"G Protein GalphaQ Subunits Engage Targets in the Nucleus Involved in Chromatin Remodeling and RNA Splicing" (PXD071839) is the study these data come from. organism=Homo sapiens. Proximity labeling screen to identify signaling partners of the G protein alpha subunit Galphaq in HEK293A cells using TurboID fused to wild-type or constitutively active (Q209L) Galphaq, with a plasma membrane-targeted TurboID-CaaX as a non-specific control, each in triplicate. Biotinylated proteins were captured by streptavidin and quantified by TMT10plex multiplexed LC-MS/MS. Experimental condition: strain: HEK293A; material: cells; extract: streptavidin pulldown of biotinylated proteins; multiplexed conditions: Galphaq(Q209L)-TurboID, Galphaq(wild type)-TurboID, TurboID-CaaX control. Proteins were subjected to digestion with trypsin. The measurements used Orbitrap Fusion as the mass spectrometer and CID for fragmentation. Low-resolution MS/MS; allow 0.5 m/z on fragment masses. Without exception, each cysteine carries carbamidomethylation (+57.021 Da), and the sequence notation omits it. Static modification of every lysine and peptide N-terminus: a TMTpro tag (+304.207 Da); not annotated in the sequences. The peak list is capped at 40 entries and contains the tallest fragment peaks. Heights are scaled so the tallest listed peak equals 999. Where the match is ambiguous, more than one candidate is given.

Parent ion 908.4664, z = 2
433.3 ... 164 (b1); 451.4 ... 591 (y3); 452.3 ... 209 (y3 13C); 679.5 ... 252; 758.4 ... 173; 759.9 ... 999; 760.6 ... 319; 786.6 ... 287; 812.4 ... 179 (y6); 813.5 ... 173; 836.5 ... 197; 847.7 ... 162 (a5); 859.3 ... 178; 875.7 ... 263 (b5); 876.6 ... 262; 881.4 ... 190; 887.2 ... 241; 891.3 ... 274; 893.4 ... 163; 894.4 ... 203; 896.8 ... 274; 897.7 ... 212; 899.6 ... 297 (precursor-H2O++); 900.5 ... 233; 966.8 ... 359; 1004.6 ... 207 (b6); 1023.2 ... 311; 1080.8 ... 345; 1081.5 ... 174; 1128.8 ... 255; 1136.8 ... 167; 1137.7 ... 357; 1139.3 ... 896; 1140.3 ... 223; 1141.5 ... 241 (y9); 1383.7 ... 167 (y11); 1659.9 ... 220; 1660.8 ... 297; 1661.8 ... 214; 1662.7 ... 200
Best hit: QIESLETEMEFR
Est. probability: 90%
Not ruled out: none
Mods: only the fixed ones
Chemical formula: C72[13C]7H127N17[15N]2O27S
Calculated monoisotopic mass: 1814.9045 Da
Error: +7.6 ppm
Matched intensity: 22%
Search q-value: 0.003
Species: Homo sapiens
Order not shown by the fragments: I2-E3, S4-L5, T7-M9, E10-R12